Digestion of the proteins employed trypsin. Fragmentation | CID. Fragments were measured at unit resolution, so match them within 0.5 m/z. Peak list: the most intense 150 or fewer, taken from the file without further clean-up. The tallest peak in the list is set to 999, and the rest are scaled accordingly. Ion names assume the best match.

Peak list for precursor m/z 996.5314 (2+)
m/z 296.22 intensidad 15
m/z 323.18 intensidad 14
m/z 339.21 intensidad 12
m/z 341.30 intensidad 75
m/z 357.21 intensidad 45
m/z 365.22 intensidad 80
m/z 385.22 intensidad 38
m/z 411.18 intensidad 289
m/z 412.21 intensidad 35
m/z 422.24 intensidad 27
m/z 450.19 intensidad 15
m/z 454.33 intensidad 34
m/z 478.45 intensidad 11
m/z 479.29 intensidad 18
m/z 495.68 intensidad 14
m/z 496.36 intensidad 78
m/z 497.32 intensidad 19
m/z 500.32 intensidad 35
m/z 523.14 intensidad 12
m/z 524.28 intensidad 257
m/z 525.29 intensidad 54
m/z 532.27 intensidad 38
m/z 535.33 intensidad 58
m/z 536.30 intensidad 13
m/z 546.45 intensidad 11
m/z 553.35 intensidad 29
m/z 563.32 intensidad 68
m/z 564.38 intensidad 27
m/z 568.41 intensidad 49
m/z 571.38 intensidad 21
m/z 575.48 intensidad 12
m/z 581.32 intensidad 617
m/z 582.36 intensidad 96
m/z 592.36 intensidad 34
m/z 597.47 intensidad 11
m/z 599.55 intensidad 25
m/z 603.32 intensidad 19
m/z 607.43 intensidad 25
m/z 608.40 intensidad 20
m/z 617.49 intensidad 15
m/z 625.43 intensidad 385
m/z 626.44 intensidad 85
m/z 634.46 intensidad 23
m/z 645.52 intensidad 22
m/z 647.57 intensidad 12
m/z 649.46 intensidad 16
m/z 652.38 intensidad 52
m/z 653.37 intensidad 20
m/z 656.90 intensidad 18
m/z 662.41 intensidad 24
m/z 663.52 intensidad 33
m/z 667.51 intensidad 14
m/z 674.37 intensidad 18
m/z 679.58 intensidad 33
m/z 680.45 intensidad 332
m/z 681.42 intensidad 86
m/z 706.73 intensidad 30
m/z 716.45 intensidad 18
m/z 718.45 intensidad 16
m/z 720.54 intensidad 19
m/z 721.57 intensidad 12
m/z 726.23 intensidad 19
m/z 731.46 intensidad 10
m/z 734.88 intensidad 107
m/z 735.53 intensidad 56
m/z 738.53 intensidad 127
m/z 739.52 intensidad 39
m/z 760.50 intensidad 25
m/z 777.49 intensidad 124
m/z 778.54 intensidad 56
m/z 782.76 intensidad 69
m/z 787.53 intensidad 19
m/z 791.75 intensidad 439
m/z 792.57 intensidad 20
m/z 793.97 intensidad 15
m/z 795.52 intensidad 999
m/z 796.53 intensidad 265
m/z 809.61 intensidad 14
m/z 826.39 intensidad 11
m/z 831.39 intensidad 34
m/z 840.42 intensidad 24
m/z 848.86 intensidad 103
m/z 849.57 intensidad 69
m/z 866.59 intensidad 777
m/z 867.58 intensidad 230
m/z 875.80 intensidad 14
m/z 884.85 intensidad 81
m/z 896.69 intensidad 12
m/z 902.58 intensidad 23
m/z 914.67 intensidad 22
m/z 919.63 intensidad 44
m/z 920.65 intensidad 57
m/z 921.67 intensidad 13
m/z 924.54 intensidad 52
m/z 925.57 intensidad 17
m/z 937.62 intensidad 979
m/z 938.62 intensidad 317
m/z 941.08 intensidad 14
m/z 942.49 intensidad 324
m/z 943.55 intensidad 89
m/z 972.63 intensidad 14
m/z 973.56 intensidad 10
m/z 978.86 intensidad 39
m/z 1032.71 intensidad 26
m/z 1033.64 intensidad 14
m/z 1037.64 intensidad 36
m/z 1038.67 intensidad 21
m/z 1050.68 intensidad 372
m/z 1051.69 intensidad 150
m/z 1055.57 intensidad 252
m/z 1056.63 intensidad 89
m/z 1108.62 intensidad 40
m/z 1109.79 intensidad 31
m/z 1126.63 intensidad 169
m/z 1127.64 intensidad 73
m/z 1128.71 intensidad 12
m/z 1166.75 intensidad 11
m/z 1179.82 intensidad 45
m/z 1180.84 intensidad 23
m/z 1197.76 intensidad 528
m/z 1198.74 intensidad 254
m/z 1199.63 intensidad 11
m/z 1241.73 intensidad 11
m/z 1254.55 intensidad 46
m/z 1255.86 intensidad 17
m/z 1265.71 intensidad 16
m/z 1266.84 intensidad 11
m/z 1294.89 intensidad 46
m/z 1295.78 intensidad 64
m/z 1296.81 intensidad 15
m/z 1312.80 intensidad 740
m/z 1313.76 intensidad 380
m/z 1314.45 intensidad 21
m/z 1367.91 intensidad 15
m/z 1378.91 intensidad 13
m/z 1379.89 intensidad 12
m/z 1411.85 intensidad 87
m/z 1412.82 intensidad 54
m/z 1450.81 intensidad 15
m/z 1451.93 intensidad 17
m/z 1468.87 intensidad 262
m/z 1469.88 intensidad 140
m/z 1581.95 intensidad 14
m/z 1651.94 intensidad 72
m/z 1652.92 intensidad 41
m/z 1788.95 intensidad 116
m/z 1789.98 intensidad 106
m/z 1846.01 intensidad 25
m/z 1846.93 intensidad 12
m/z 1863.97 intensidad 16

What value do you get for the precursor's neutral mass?
First m/z − 1.00728, then × 2: 1991.048 Da.

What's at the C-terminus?
Residue: lysine (K).

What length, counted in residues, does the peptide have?
Length: 20 residues.

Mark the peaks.
341.30 is y3; 454.33 is y4; 568.41 is y5; 625.43 is y6; 738.53 is y7; 795.52 is y8; 866.59 is y9; 937.62 is y10; 1050.68 is y11; 1197.76 is y12; 1312.80 is y13; 1411.85 is y14; 1468.87 is y15; 734.88 is y15^2; 791.75 is y16^2; 848.86 is y17^2; 884.85 is y18^2; 411.18 is b4; 524.28 is b5; 581.32 is b6; 680.45 is b7; 942.49 is b9; 1055.57 is b10; 1126.63 is b11; 1651.94 is b17; 1788.95 is b18; 1846.01 is b19; 607.43 is y6-H2O; 849.57 is y9-NH3; 919.63 is y10-H2O; 920.65 is y10-NH3; 1032.71 is y11-H2O; 1294.89 is y13-H2O; 1295.78 is y13-NH3; 563.32 is b6-H2O; 662.41 is b7-H2O; 663.52 is b7-NH3; 924.54 is b9-H2O; 1037.64 is b10-H2O; 1108.62 is b11-H2O; 496.36 is a5; 553.35 is a6; 652.38 is a7; 777.49 is b8-H2O or y8-H2O; 412.21 is b4 iso1; 525.29 is b5 iso1; 582.36 is b6 iso1; 626.44 is y6 iso1; 681.42 is b7 iso1; 739.52 is y7 iso1; 796.53 is y8 iso1; 867.58 is y9 iso1; 921.67 is y10-NH3 iso1; 938.62 is y10 iso1; 943.55 is b9 iso1; 1051.69 is y11 iso1; 1056.63 is b10 iso1; 1109.79 is b11-H2O iso1; 1127.64 is b11 iso1; 1198.74 is y12 iso1; 1296.81 is y13-NH3 iso1; 1313.76 is y13 iso1; 1412.82 is y14 iso1; 1469.88 is y15 iso1; 1652.92 is b17 iso1; 1789.98 is b18 iso1; 1846.93 is b19 iso1

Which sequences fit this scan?
* [-17.0265]-QIADLGVDFLAAGIGNIHGK [99%]

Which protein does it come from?
Fructose-bisphosphate aldolase, class II (SAMN02745229_02532, A0A1M5ZPN4, Butyrivibrio fibrisolvens), residues 160 to 179.